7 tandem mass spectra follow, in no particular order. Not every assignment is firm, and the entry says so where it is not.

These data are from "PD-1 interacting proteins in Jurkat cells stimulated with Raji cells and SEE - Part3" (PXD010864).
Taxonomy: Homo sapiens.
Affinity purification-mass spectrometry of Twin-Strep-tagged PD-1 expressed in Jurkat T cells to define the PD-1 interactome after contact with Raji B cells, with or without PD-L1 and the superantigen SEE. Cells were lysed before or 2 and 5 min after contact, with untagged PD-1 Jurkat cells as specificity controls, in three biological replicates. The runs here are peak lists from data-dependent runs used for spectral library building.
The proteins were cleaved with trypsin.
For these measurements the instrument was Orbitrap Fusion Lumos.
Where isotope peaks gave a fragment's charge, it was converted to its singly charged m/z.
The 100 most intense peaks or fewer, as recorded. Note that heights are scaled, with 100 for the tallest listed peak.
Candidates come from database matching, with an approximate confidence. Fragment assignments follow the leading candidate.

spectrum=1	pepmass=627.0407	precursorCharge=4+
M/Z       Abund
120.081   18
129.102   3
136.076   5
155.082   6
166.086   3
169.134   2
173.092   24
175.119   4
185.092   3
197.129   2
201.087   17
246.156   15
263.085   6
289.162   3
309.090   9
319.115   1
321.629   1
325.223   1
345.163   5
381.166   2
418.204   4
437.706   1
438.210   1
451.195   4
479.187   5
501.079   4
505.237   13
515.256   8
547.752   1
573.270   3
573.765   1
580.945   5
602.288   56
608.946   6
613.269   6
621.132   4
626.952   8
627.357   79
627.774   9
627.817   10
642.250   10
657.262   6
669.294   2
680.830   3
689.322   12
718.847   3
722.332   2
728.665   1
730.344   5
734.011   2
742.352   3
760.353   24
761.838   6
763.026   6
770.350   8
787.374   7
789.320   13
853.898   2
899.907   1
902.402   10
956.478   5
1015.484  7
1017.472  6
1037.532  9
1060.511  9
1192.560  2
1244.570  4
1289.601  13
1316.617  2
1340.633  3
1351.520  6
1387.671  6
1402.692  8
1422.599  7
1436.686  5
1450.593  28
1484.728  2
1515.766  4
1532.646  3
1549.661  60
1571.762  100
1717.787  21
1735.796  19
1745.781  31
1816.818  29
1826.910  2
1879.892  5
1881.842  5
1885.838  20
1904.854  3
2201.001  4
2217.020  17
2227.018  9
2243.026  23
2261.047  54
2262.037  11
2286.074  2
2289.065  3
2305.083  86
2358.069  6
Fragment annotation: none
Plausible peptides: no reliable match

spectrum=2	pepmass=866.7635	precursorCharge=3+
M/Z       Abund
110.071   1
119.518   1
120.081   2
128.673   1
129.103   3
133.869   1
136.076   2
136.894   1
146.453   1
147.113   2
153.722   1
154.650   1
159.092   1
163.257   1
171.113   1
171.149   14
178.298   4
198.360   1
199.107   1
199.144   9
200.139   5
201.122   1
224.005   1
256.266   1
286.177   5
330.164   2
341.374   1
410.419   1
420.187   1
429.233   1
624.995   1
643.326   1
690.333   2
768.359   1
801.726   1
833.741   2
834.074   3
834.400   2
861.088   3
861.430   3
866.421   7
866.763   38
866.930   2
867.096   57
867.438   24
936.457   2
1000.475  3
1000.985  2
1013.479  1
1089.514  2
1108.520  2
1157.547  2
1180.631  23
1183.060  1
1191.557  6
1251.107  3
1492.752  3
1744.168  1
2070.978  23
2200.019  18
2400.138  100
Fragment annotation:
ion	m/z
y22	2400.138
precursor^3 M+1	867.096
precursor^3	866.763
precursor^3 M+2	867.438
y19	2070.978
y20	2200.019
a2	171.149
b2	199.144
y22-H2O^2	1191.557
y2-H2O	200.139
b3	286.177
precursor-NH3^3	861.088
y23^3 M+1	834.074
y14	1492.752
precursor-NH3^3 M+1	861.430
y18^2	1000.475
y1-H2O	129.103
y1	147.113
int(SLE)	330.164
b10-NH3	1089.514
y13^2	690.333
y23^3	833.741
y18^2 M+1	1000.985
int(VSLE)	429.233
y2-NH3	201.122
Plausible peptides:
  VVSLEAELQDISSQESKDEASLAK and a sodium ion in place of a proton (+21.982 Da), position not fixed by the fragments, about even, 40%

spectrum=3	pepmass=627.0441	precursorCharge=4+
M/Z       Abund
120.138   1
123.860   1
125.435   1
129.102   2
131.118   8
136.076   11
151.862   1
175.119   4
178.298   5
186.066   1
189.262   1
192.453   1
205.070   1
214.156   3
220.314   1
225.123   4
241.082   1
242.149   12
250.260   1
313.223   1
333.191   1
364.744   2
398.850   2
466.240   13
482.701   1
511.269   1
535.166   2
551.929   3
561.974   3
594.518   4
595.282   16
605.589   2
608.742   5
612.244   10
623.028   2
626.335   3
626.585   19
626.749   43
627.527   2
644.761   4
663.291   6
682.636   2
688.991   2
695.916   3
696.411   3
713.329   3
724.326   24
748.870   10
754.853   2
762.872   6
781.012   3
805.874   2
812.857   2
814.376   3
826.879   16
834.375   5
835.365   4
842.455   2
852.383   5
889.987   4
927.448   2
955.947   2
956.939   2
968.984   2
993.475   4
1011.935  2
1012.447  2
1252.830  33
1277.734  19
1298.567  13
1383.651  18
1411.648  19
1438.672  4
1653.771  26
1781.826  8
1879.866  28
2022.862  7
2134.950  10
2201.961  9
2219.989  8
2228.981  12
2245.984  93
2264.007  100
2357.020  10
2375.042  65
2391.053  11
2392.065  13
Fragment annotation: none
Plausible peptides: unidentified

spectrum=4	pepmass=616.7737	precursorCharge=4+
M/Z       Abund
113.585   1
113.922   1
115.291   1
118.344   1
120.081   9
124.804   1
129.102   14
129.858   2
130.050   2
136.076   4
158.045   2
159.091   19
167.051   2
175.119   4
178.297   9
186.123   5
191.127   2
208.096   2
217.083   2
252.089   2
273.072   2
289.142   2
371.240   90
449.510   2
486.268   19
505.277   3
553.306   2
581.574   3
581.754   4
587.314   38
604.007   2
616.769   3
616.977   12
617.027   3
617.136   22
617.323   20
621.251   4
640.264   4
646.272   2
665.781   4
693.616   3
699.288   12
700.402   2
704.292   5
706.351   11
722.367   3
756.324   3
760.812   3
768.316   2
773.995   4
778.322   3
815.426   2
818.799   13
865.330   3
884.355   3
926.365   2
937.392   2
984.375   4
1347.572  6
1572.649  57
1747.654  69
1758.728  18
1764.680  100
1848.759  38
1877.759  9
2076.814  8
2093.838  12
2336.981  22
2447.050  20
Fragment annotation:
ion	m/z
b15	1764.680
y3	371.240
b15-NH3	1747.654
y13	1572.649
y5	587.314
y4	486.268
imm(W)	159.091
y14	1758.728
b18	2093.838
b7	706.351
b16	1877.759
imm(F)	120.081
b18-NH3	2076.814
y3^2	186.123
y12-H2O^2	704.292
y1	175.119
precursor^4	616.769
b5	505.277
b13^2	760.812
y7	815.426
int(TD)	217.083
y6	700.402
Plausible peptides:
  KASAFNSWFENAEEDLTDPVR + a calcium ion in place of two protons (+37.947 Da) (site open), highly likely, 90%

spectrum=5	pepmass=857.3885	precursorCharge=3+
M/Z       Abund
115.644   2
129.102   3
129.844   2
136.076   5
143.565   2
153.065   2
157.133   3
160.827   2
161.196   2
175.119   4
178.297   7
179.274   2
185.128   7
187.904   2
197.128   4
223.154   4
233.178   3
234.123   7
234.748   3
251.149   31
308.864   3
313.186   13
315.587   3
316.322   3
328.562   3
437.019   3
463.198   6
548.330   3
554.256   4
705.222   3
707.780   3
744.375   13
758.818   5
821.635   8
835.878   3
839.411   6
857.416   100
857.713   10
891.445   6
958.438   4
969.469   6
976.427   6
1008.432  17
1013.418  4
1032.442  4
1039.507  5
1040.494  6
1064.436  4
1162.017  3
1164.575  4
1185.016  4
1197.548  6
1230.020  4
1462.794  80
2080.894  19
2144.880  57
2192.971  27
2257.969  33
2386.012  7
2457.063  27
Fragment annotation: none
Plausible peptides: unidentified

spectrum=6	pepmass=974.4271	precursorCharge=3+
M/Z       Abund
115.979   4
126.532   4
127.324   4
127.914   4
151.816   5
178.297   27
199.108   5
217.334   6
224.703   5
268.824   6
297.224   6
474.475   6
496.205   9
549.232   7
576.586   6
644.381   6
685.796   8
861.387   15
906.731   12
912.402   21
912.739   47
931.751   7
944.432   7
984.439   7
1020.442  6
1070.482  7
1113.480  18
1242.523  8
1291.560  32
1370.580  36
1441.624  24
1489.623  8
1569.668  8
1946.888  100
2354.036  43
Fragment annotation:
ion	m/z
y25^3 M+1	912.739
y11	1370.580
y12	1441.624
y25^3	912.402
y8	1113.480
int(PGPED)	496.205
y9	1242.523
y11^2	685.796
y14	1569.668
y7	984.439
b6-H2O	549.232
y18^2	1020.442
Plausible peptides:
  EGPGPEDTVQDNLGAAGAEEEQEEH[+57.0215]QK, less likely, 20%
  EGPGPEDTVQDNLGAAGAEEEQE[+57.0215]EHQK, less likely, 5%
  EGPGPEDTVQDNLGAAGAEEEQEE[+57.0215]HQK, less likely, 5%
  EGPGPEDTVQDNLGAAGAEEE[+57.0215]QEEHQK, less likely, 5%

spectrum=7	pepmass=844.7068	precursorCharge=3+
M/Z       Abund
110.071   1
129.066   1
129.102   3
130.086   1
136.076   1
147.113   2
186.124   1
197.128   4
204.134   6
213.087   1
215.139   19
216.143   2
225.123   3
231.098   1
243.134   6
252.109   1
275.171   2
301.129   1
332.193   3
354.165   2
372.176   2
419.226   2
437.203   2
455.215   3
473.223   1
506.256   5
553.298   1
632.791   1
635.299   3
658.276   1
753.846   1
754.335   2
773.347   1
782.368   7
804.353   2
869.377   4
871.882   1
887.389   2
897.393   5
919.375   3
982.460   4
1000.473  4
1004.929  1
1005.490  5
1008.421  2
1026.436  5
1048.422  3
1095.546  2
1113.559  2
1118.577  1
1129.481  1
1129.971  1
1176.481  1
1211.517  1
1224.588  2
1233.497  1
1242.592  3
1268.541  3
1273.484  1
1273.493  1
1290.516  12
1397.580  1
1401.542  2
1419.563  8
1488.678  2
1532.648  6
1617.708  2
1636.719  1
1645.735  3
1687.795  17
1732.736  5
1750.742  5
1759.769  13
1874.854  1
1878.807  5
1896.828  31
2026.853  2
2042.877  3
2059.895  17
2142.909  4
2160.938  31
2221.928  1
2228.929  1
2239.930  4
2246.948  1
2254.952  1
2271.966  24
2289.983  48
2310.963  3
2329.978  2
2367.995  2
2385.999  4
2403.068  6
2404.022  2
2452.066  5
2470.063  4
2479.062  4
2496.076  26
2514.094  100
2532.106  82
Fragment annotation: none
Plausible peptides: unassigned